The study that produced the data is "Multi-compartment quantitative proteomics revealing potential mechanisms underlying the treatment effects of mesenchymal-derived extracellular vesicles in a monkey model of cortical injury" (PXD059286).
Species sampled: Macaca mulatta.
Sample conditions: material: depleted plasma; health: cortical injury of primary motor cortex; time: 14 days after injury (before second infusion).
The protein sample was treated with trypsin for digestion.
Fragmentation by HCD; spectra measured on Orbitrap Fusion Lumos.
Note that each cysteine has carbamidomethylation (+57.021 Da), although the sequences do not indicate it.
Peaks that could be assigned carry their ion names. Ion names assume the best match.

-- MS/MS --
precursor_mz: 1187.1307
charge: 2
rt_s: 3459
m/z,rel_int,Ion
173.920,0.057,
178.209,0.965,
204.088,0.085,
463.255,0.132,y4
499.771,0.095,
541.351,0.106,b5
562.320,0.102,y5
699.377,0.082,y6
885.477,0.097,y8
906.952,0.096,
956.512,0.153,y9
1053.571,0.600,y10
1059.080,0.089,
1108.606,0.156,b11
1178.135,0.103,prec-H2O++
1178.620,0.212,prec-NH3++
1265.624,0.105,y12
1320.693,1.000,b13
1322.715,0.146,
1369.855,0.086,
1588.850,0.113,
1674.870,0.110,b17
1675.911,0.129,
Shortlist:
- RLAISPPATSNPDPAVSHVTNTK, 90%
Modifications: none; Bond coverage: 8 of 22; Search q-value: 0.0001; Organism: Macaca mulatta; Residues whose order the peaks leave open: R1-S5, P6-N11, P12-D13, V16-S17, T20-K23